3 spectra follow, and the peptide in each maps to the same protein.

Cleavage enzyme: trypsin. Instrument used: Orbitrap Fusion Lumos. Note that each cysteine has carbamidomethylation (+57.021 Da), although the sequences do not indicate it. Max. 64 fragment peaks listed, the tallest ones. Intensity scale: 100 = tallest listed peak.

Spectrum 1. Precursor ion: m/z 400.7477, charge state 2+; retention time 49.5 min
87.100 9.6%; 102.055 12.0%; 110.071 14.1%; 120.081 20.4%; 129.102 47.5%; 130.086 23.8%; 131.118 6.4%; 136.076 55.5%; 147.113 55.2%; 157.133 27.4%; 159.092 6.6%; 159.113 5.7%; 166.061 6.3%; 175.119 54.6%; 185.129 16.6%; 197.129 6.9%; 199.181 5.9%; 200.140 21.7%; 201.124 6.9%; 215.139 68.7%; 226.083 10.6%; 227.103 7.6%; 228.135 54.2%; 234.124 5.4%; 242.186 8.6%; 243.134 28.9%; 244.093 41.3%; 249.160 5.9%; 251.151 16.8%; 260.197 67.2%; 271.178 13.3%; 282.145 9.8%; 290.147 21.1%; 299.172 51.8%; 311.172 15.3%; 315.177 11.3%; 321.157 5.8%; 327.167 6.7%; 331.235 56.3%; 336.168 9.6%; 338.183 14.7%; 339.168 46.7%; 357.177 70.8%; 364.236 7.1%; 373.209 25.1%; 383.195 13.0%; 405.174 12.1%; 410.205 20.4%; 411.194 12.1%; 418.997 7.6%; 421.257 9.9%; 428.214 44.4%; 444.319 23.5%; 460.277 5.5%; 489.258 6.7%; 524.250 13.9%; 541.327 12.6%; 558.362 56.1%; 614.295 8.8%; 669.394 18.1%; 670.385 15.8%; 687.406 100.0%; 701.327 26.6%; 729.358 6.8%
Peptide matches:
1. IENLALK (firm)
Explained peaks:
87.100 9.6% unknown; 102.055 12.0% imm. E; 110.071 14.1% unknown; 120.081 20.4% unknown; 129.102 47.5% y1-H2O+; 130.086 23.8% y1-NH3+; 131.118 6.4% unknown; 136.076 55.5% unknown; 147.113 55.2% y1+; 157.133 27.4% int LA-CO; 159.092 6.6% unknown; 159.113 5.7% unknown; 166.061 6.3% unknown; 175.119 54.6% unknown; 185.129 16.6% int LA; 197.129 6.9% unknown; 199.181 5.9% unknown; 200.140 21.7% int NL-CO; 201.124 6.9% unknown; 215.139 68.7% a2+; 226.083 10.6% int EN-H2O; 227.103 7.6% unknown; 228.135 54.2% int NL; 234.124 5.4% unknown; 242.186 8.6% y2-H2O+; 243.134 28.9% b2+; 244.093 41.3% int EN; 249.160 5.9% unknown; 251.151 16.8% unknown; 260.197 67.2% y2+; 271.178 13.3% unknown; 282.145 9.8% unknown; 290.147 21.1% unknown; 299.172 51.8% int NLA; 311.172 15.3% unknown; 315.177 11.3% unknown; 321.157 5.8% unknown; 327.167 6.7% unknown; 331.235 56.3% y3+; 336.168 9.6% unknown; 338.183 14.7% unknown; 339.168 46.7% b3-H2O+; 357.177 70.8% b3+; 364.236 7.1% unknown; 373.209 25.1% unknown; 383.195 13.0% unknown; 405.174 12.1% unknown; 410.205 20.4% unknown; 411.194 12.1% unknown; 418.997 7.6% unknown; 421.257 9.9% unknown; 428.214 44.4% int ENLA; 444.319 23.5% y4+; 460.277 5.5% unknown; 489.258 6.7% unknown; 524.250 13.9% unknown; 541.327 12.6% unknown; 558.362 56.1% y5+; 614.295 8.8% unknown; 669.394 18.1% y6-H2O+; 670.385 15.8% y6-NH3+; 687.406 100.0% y6+; 701.327 26.6% unknown; 729.358 6.8% unknown

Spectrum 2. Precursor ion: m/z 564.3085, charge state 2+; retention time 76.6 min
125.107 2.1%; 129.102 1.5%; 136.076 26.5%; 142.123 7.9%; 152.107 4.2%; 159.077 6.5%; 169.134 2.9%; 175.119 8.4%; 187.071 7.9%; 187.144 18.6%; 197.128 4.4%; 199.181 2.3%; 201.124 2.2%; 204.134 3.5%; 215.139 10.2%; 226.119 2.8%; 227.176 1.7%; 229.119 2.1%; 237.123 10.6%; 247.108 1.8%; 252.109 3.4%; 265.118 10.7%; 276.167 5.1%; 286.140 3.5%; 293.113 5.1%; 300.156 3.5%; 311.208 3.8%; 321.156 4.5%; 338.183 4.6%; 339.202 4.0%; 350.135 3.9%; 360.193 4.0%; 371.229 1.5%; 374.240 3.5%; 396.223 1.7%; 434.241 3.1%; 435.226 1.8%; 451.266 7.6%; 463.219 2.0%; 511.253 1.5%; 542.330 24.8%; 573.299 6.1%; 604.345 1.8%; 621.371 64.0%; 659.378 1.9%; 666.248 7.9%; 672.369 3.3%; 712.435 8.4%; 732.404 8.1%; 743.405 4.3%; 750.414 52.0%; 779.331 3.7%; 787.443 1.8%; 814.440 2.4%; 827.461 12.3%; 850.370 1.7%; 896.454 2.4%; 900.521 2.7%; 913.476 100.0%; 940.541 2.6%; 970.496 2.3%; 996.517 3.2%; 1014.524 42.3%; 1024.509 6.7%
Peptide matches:
1. LTYEGLLYR (firm)
Explained peaks:
125.107 2.1% unknown; 129.102 1.5% unknown; 136.076 26.5% imm. Y; 142.123 7.9% unknown; 152.107 4.2% unknown; 159.077 6.5% int EG-CO; 169.134 2.9% unknown; 175.119 8.4% y1+; 187.071 7.9% int EG; 187.144 18.6% a2+; 197.128 4.4% b2-H2O+; 199.181 2.3% int LL-CO; 201.124 2.2% unknown; 204.134 3.5% unknown; 215.139 10.2% b2+; 226.119 2.8% unknown; 227.176 1.7% int LL; 229.119 2.1% unknown; 237.123 10.6% int TY-CO; 247.108 1.8% int TY-H2O; 252.109 3.4% unknown; 265.118 10.7% int TY; 276.167 5.1% unknown; 286.140 3.5% unknown; 293.113 5.1% int YE; 300.156 3.5% int EGL; 311.208 3.8% unknown; 321.156 4.5% y2-NH3+; 338.183 4.6% y2+; 339.202 4.0% unknown; 350.135 3.9% int YEG; 360.193 4.0% b3-H2O+; 371.229 1.5% unknown; 374.240 3.5% unknown; 396.223 1.7% unknown; 434.241 3.1% y3-NH3+; 435.226 1.8% unknown; 451.266 7.6% y3+; 463.219 2.0% int YEGL; 511.253 1.5% unknown; 542.330 24.8% unknown; 573.299 6.1% unknown; 604.345 1.8% y5-NH3+; 621.371 64.0% y5+; 659.378 1.9% unknown; 666.248 7.9% unknown; 672.369 3.3% unknown; 712.435 8.4% unknown; 732.404 8.1% y6-H2O+; 743.405 4.3% unknown; 750.414 52.0% y6+; 779.331 3.7% unknown; 787.443 1.8% unknown; 814.440 2.4% unknown; 827.461 12.3% unknown; 850.370 1.7% unknown; 896.454 2.4% y7-NH3+; 900.521 2.7% unknown; 913.476 100.0% y7+; 940.541 2.6% unknown; 970.496 2.3% unknown; 996.517 3.2% y8-H2O+; 1014.524 42.3% y8+; 1024.509 6.7% unknown

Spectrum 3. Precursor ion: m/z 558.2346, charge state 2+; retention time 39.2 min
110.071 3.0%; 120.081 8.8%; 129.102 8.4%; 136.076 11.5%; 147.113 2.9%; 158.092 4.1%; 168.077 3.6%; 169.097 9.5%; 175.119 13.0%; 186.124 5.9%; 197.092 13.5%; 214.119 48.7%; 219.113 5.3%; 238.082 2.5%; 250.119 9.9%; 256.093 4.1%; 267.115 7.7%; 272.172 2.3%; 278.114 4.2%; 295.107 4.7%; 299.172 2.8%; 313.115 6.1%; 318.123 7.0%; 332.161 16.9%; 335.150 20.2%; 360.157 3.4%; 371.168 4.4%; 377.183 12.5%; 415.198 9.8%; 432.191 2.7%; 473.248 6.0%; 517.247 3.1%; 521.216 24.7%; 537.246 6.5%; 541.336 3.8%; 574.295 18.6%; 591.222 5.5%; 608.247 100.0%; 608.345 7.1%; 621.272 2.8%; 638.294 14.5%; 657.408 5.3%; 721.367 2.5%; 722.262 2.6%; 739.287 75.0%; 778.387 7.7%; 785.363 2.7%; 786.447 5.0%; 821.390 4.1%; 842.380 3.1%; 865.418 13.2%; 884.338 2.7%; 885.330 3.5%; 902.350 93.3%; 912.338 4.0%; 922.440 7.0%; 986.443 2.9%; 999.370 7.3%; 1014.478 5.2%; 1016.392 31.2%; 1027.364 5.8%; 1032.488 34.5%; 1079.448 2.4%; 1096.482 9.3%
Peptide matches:
1. VNYMSGECR (firm)
Explained peaks:
110.071 3.0% unknown; 120.081 8.8% unknown; 129.102 8.4% unknown; 136.076 11.5% imm. Y; 147.113 2.9% unknown; 158.092 4.1% y1-NH3+; 168.077 3.6% unknown; 169.097 9.5% unknown; 175.119 13.0% y1+; 186.124 5.9% a2+; 197.092 13.5% b2-NH3+; 214.119 48.7% b2+; 219.113 5.3% unknown; 238.082 2.5% unknown; 250.119 9.9% int NY-CO; 256.093 4.1% unknown; 267.115 7.7% unknown; 272.172 2.3% unknown; 278.114 4.2% int NY; 295.107 4.7% unknown; 299.172 2.8% unknown; 313.115 6.1% unknown; 318.123 7.0% y2-NH3+; 332.161 16.9% unknown; 335.150 20.2% y2+; 360.157 3.4% b3-NH3+; 371.168 4.4% unknown; 377.183 12.5% b3+; 415.198 9.8% unknown; 432.191 2.7% unknown; 473.248 6.0% unknown; 517.247 3.1% unknown; 521.216 24.7% y4+; 537.246 6.5% unknown; 541.336 3.8% unknown; 574.295 18.6% unknown; 591.222 5.5% y5-NH3+; 608.247 100.0% y5+; 608.345 7.1% unknown; 621.272 2.8% unknown; 638.294 14.5% unknown; 657.408 5.3% unknown; 721.367 2.5% unknown; 722.262 2.6% y6-NH3+; 739.287 75.0% y6+; 778.387 7.7% unknown; 785.363 2.7% unknown; 786.447 5.0% unknown; 821.390 4.1% unknown; 842.380 3.1% unknown; 865.418 13.2% unknown; 884.338 2.7% y7-H2O+; 885.330 3.5% y7-NH3+; 902.350 93.3% y7+; 912.338 4.0% unknown; 922.440 7.0% unknown; 986.443 2.9% unknown; 999.370 7.3% y8-NH3+; 1014.478 5.2% unknown; 1016.392 31.2% y8+; 1027.364 5.8% unknown; 1032.488 34.5% unknown; 1079.448 2.4% unknown; 1096.482 9.3% unknown
Apparently also in the isolation window: QGSGFTNTM[Oxidation]R/2 at m/z 557.75, with y4+ 537.246, y5+ 638.294, y6+ 785.363, y7+ 842.380, y9+ 986.443

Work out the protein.
VWFA domain-containing protein (g.33904, A0A1B6GTQ8, Cuerna arida).

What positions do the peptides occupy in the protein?
LTYEGLLYR (127-135), IENLALK (591-597), VNYMSGECR (678-686).

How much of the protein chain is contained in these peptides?
Residues covered: 25; residues in the protein: 724; coverage: 3%.